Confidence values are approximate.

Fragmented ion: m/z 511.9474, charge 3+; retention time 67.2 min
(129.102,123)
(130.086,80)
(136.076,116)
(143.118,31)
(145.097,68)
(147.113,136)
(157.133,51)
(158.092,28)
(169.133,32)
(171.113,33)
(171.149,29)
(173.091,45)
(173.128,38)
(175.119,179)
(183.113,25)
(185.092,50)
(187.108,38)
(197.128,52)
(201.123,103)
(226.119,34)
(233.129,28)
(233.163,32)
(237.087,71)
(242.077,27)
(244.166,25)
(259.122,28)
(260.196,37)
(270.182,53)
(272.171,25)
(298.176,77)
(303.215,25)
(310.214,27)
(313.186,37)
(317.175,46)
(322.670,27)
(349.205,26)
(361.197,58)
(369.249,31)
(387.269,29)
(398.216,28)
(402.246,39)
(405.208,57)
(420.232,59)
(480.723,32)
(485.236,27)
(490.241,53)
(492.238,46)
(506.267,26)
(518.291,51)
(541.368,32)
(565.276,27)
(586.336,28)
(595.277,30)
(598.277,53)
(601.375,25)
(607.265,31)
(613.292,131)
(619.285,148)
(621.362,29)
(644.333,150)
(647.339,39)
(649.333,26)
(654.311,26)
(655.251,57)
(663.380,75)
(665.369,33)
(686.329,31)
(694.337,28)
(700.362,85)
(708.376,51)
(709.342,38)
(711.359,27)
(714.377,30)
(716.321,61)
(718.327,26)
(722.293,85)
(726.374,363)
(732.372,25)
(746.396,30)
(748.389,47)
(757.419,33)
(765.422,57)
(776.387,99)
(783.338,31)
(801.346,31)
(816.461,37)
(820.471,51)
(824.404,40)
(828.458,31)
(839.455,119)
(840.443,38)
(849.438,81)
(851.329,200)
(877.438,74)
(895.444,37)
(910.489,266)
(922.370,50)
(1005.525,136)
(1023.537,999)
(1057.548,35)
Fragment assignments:
- 175.12: y1
- 303.22: y2
- 644.33: y5
- 322.67: y5^2
- 757.42: y6
- 828.46: y7
- 1057.55: y10
- 158.09: y1-NH3
- 506.27: p-NH3^3
- 136.08: immonium Y
Candidate: YSILGTAALPEDKR [90%]
Modifications: none; Formula: C68H112N18O22; Cleavages seen: 6 of 13; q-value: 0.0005; Neutral mass: 1532.820 Da; Stretches of unproven order: Y1-L4, G5-A7, P10-D12

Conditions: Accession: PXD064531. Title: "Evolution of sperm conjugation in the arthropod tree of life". Peptides were generated by digestion with trypsin. The experiment used Orbitrap Fusion Lumos as its mass spectrometer.